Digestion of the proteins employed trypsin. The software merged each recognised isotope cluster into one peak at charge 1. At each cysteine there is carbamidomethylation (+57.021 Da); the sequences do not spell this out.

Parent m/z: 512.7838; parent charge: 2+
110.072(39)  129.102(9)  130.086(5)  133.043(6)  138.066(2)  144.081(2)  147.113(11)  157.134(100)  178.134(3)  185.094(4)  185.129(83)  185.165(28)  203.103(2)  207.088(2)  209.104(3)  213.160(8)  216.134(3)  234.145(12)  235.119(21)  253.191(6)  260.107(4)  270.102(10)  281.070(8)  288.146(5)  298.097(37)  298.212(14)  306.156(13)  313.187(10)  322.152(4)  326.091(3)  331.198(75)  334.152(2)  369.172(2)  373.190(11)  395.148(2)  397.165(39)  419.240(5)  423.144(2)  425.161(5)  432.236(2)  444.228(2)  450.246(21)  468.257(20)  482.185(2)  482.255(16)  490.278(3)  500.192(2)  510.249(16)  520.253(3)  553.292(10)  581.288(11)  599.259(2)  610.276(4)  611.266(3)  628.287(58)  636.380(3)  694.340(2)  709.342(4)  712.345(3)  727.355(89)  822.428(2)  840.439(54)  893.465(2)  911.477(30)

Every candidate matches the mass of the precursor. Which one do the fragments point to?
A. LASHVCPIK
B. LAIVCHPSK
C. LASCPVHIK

B = LAIVCHPSK.

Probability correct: 99%
Explained peaks: imm. H at 110.07, y(1)-H2O at 129.10, y(1)-NH3 at 130.09, imm. C(cam) at 133.04, y(1) at 147.11, a(2) at 157.13, int PS at 185.09, b(2) at 185.13, int IV-CO at 185.17, int IV at 213.16, y(2)-H2O at 216.13, y(2) at 234.15, int HP at 235.12, int VC at 260.11, int CH-CO at 270.10, int CH at 298.10, b(3) at 298.21, y(3)-H2O at 313.19, int HPS at 322.15, y(3) at 331.20, int IVC at 373.19, int CHP at 395.15, int VCH at 397.17, int AIVC at 444.23, y(4)-H2O at 450.25, y(4) at 468.26, int CHPS at 482.19, int IVCH at 510.25, y(5)-H2O at 610.28, y(5)-NH3 at 611.27, y(5) at 628.29, y(6)-H2O at 709.34, y(6) at 727.36, y(7)-H2O at 822.43, y(7) at 840.44, y(8)-H2O at 893.47, y(8) at 911.48